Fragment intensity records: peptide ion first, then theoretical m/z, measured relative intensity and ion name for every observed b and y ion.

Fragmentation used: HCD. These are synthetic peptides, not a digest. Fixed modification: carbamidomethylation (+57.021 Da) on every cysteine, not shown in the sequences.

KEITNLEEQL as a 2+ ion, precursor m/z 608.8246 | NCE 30
132.1019 451 y1
258.1448 119 b2
260.1605 306 y2
371.2289 260 b3
472.2766 187 b4
586.3195 422 b5
699.4036 712 b6
828.4462 999 b7
957.4888 675 b8
1085.5474 348 b9

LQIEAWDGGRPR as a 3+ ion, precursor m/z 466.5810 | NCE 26
175.1190 3 y1
242.1499 201 b2
243.1508 16 y4^2
271.6615 75 y5^2
272.1717 21 y2
329.1750 21 y6^2
355.2340 15 b3
422.2146 35 y7^2
457.7332 124 y8^2
484.2766 3 b4
522.2545 268 y9^2
542.3157 34 y5
578.7965 999 y10^2
642.8258 119 y11^2
657.3427 10 y6
843.4220 3 y7
914.4591 3 y8
1043.5017 1 y9

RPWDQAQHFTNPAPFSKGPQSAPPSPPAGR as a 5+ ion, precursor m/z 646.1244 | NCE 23
175.1190 3 y1
200.6188 3 y4^2
232.1404 2 y2
249.1452 163 y5^2
292.6612 4 y6^2
303.1775 4 y3
341.1876 48 y7^2
342.1666 2 b5^2
377.6852 6 b6^2
389.7140 919 y8^2
400.2303 69 y4
423.2037 5 b10^3
425.2325 5 y9^2
461.2180 24 b11^3
493.5690 42 b12^3
497.2831 120 y5
510.2439 18 b8^2
517.2480 56 b13^3
555.2674 10 b4
559.9617 79 y17^3
583.7781 28 b9^2
584.3151 37 y6
634.3020 40 b10^2
670.3307 5 b17^3
673.8624 5 y14^2
681.3679 174 y7
683.3260 23 b5
689.3379 7 b18^3
691.3234 999 b11^2
717.3784 11 y15^2
739.8499 16 b12^2
764.3750 6 b20^3
775.3684 217 b13^2
778.4206 111 y8
790.9126 11 y16^2
793.3857 16 b21^3
817.0647 144 b22^3
823.8948 5 b14^2
839.4390 430 y17^2
849.4156 5 b23^3
897.4290 27 b15^2
910.7772 23 b25^3
936.4897 3 y10
940.9450 16 b16^2
1019.4806 3 b8
1218.6226 5 y13
1225.0934 6 b22^2

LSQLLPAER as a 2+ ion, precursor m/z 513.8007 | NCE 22
175.1190 18 y1
201.1234 65 b2
236.6293 35 y4^2
293.1714 7 y5^2
304.1616 6 y2
329.1819 192 b3
375.1987 13 y3
413.7427 259 y7^2
442.2660 277 b4
457.2587 99 y8^2
472.2514 999 y4
555.3501 243 b5
585.3355 394 y5
652.4028 4 b6
698.4196 283 y6
723.4399 1 b7
826.4781 68 y7
852.4825 4 b8
913.5101 39 y8

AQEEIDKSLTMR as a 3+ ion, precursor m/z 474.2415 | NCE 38
175.1190 332 y1
200.1030 243 b2
306.1594 101 y2
329.1456 18 b3
368.2127 94 y6^2
407.2071 387 y3
425.7262 94 y7^2
482.2682 49 y8^2
520.2912 322 y4
546.7896 51 y9^2
607.3232 999 y5
611.3108 13 y10^2
623.8029 14 b11^2
735.4182 477 y6
850.4451 618 y7
963.5292 135 y8
1092.5718 63 y9

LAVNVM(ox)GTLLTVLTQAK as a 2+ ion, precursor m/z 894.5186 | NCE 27
185.1284 361 b2
218.1499 125 y2
284.1969 201 b3
346.2085 128 y3
398.2398 431 b4
447.2562 269 y4
497.3082 291 b5
560.3402 350 y5
644.3436 176 b6
659.4086 126 y6
695.9023 133 y13^2
760.4564 362 y7
802.4580 194 y15^2
873.5404 344 y8
986.6245 346 y9
1087.6721 158 y10
1144.6936 973 y11
1291.7290 999 y12
1390.7974 262 y13
1504.8403 262 y14

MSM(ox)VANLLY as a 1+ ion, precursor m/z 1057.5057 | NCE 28
366.1152 319 b3
465.1836 295 b4
536.2207 295 b5
650.2637 309 b6
763.3477 999 b7
876.4318 433 b8

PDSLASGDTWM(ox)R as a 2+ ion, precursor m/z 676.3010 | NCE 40
175.1190 433 y1
213.0870 952 b2
300.1190 999 b3
413.2031 60 b4
484.2402 22 b5
609.2814 105 y4
781.3298 64 y6
868.3618 108 y7
939.3989 133 y8

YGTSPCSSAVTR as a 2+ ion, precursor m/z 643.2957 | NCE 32
175.1190 31 y1
221.0921 165 b2
276.1666 37 y2
322.1397 93 b3
375.2350 24 y3
390.6871 17 y7^2
409.1718 27 b4
439.2134 557 y8^2
446.2722 32 y4
482.7295 115 y9^2
533.3042 67 y5
561.7640 4 y11^2
620.3362 152 y6
780.3669 165 y7
877.4196 999 y8
964.4517 193 y9
1065.4994 48 y10
1122.5208 71 y11

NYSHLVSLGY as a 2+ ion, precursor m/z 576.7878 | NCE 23
182.0812 873 y1
239.1026 999 y2
278.1135 64 b2
352.1867 99 y3
401.1981 24 b7^2
439.2187 169 y4
457.7402 25 b8^2
486.2509 128 b9^2
502.2045 37 b4
538.2871 30 y5
615.2885 139 b5
651.3712 12 y6
714.3569 511 b6
788.4301 19 y7
801.3890 279 b7
875.4622 168 y8
914.4730 373 b8
971.4945 760 b9
1038.5255 14 y9

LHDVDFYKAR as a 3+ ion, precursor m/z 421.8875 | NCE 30
175.1190 219 y1
187.6292 43 y3^2
246.1561 436 y2
251.1503 514 b2
269.1608 154 y4^2
342.6950 515 y5^2
366.1772 134 b3
374.2510 999 y3
400.2085 206 y6^2
449.7427 121 y7^2
465.2456 54 b4
507.2562 389 y8^2
537.3143 667 y4
575.7856 377 y9^2
580.2725 285 b5
684.3828 297 y5
727.3409 113 b6
799.4097 535 y6
898.4781 114 y7
1013.5051 131 y8

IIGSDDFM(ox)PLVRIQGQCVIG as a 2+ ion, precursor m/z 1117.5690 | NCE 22
448.2224 134 y4
486.2558 30 b5
576.2810 26 y5
601.2828 62 b6
633.3025 124 y6
761.3610 118 y7
874.4451 26 y8
895.3866 177 b8
973.9768 166 b17^2
975.9742 27 y17^2
1004.4850 292 y18^2
1023.5110 820 b18^2
1030.5463 309 y9
1080.0530 999 b19^2
1129.6146 29 y10
1204.5918 173 b11
1339.7515 213 y12
1360.6930 31 b12
1473.7770 71 b13
1601.8356 104 b14

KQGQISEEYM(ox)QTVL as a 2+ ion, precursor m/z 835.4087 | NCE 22
231.1703 82 y2
257.1608 17 b2
314.1823 5 b3
332.2180 60 y3
442.2408 50 b4
460.2766 58 y4
555.3250 196 b5
605.7740 27 b10^2
607.3120 44 y5
642.3569 63 b6
669.8033 165 b11^2
720.3272 815 b12^2
769.8614 999 b13^2
770.3753 645 y6
771.3995 123 b7
899.4179 23 y7
900.4421 114 b8
1028.4604 16 y8
1063.5055 88 b9
1115.4926 40 y9
1210.5409 135 b10
1228.5765 28 y10
1338.5995 102 b11
1413.6566 17 y12
1439.6471 58 b12

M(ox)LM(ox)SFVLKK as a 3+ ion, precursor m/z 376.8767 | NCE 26
147.1128 655 y1
194.6496 153 y3^2
244.1838 131 y4^2
261.1267 181 b2
275.2078 329 y2
361.2340 131 y6^2
388.2918 999 y3
408.1621 133 b3
434.7517 681 y7^2
487.3603 667 y4
491.2937 212 y8^2
495.1942 167 b4
721.4607 167 y6